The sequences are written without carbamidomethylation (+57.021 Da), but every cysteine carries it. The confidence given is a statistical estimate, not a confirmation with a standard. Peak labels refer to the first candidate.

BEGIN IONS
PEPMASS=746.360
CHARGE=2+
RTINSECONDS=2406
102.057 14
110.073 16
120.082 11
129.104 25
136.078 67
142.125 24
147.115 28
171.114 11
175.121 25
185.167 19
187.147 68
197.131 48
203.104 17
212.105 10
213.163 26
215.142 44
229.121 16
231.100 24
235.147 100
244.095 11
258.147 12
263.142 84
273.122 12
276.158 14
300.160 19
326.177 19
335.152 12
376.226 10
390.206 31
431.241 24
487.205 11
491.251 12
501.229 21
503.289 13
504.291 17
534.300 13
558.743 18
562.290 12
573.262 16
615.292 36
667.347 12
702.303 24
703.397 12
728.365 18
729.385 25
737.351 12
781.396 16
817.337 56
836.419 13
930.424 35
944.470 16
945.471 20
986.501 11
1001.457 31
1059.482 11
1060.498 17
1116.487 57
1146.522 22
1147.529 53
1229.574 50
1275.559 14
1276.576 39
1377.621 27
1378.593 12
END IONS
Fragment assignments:
m/z 175.121: y1
m/z 335.152: y2
m/z 573.262: y4
m/z 702.303: y5
m/z 817.337: y6
m/z 930.424: y7
m/z 1001.457: y8
m/z 501.229: y8^2
m/z 1116.487: y9
m/z 558.743: y9^2
m/z 1229.574: y10
m/z 615.292: y10^2
m/z 263.142: b2
m/z 376.226: b3
m/z 491.251: b4
m/z 562.290: b5
m/z 235.147: a2
m/z 534.300: a5
m/z 737.351: precursor-18^2
m/z 185.167: internal VI-28
m/z 203.104: internal ET-28
m/z 213.163: internal VI
m/z 229.121: internal ID
m/z 231.100: internal ET
m/z 300.160: internal IDA
m/z 102.057: immonium E
m/z 110.073: immonium H
m/z 136.078: immonium Y
Best hit: YVIDAIDETHCR (almost certain)
Modified residues: only the fixed ones | Molecular formula: C63H98N18O22S | Calculated mass: 1490.6824 Da | Cleavages seen: 9 of 11 | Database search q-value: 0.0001 | Protein: DUF3284 domain-containing protein (RAK27_08280, A0AAW9JQB2) | Residues: 82-93

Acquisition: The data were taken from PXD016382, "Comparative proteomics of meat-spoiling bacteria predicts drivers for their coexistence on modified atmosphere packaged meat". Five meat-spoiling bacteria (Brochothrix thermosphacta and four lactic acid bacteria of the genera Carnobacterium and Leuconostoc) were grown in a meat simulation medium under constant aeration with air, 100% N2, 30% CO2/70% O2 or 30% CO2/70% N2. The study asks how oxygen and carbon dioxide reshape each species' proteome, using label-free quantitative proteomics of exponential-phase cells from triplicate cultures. Sample conditions: material: bacterial cells; medium: meat simulation medium; time: exponential growth phase. The peptides result from digestion with trypsin. The fragmentation method was HCD, and the measurements were made on Q Exactive HF-X.